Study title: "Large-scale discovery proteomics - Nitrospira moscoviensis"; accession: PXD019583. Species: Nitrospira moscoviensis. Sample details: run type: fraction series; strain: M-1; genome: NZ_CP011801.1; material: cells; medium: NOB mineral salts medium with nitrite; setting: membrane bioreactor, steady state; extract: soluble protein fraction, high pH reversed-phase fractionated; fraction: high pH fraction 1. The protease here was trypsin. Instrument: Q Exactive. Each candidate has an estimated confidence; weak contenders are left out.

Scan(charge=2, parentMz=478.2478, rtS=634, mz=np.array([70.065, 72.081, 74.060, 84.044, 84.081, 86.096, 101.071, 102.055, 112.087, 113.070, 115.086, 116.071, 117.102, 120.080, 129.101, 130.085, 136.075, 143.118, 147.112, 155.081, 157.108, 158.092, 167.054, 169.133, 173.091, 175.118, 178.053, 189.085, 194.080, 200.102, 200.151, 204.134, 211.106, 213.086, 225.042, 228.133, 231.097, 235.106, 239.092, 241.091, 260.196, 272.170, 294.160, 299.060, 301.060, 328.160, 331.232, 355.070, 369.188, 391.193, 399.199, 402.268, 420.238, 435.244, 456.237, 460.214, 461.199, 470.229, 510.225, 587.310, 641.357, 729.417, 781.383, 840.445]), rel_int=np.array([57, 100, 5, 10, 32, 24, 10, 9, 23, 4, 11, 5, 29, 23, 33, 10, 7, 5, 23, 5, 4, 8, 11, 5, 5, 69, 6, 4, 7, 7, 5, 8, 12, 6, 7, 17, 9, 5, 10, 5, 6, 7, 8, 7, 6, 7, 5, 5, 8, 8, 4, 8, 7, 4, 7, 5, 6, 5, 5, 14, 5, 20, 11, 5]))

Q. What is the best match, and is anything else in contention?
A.
1. [Gln->pyro-Glu]-QTRPVTDR (0.90)

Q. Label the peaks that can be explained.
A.
- Imm-P, 70.065
- Imm-V, 72.081
- Imm-T, 74.060
- a1, 84.044
- Imm-Q, 101.071
- Imm-R-NH3, 112.087
- y1-H2O, 157.108
- y1-NH3, 158.092
- y1, 175.118
- b2, 213.086
- y5^2, 294.160
- b3, 369.188
- y3, 391.193
- y5, 587.310
- b7, 781.383

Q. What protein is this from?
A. Uncharacterized protein (NITMOv2_1049, A0A0K2G967), residues 59 to 66.

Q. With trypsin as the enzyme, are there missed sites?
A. None present.

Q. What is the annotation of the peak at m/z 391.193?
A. mz=391.193; ion=y3; description=the last 3 residues (TDR), charge 1+

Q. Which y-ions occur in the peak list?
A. y1, y3 and y5.